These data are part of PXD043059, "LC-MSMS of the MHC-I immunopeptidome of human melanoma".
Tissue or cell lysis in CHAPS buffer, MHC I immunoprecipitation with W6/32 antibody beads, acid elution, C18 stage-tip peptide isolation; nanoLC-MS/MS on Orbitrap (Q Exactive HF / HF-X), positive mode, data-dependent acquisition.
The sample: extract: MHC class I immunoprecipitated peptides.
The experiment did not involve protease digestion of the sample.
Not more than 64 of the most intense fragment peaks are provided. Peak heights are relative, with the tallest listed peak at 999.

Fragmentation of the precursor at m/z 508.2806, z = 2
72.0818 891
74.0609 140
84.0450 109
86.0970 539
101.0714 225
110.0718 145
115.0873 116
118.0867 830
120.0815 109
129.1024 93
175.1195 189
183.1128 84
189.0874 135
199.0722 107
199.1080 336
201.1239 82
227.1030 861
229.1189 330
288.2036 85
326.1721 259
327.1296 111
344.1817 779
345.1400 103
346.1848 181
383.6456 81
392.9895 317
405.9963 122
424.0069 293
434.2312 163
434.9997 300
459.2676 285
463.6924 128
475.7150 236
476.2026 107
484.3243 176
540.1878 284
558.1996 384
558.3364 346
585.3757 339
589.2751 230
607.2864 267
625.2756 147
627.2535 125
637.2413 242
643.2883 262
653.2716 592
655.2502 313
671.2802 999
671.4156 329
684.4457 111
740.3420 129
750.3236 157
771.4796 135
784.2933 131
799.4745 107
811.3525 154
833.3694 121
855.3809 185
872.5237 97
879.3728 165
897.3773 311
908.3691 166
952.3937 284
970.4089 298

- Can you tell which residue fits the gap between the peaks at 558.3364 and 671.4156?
  gap=113.0792; residue=leucine or isoleucine (L/I); residue mass=113.0841

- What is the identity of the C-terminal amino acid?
  It is arginine (R).

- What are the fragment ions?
  - imm. V, 72.0818
- imm. T, 74.0609
- imm. Q-NH3, 84.0450
- imm. L/I, 86.0970
- imm. Q, 101.0714
- y1, 175.1195
- a2, 189.0874
- b2-H2O, 199.0722
- b3-H2O, 327.1296
- b3, 345.1400
- y3, 346.1848
- y4, 459.2676
- y5, 558.3364
- y6, 671.4156
- y7, 799.4745

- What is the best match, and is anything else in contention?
  DTQLVLGNR
P(correct): 99%

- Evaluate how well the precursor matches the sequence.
  The expected m/z is 508.2802, making the error +0.8 ppm.

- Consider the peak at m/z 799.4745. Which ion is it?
  m/z: 799.4745 | Ion: y7 | Description: the last 7 residues (QLVLGNR), charge 1+

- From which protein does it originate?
  Protein lifeguard 3 (TMBIM1, Q969X1), residues 268 to 276.